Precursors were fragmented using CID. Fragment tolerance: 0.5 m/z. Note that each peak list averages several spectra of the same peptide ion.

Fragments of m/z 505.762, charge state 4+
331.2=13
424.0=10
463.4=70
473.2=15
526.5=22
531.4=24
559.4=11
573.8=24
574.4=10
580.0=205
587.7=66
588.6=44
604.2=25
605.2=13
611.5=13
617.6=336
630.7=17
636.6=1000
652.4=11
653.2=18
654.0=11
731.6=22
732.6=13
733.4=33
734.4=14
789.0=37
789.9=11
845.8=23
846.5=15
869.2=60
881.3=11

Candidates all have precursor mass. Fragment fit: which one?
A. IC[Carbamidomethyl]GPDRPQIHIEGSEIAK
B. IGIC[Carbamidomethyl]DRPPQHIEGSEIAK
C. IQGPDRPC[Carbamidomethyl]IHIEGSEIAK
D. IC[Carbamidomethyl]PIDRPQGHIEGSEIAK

B; IGIC[Carbamidomethyl]DRPPQHIEGSEIAK.

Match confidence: 0.99
Identified fragments:
526.5  y14^3
580.0  y15^3
587.7  b10^2
604.2  y6
605.2  y6 M+1
617.6  y16^3
636.6  y17^3
731.6  y13^2
733.4  y7
734.4  y7 M+1
789.0  y14^2
869.2  y15^2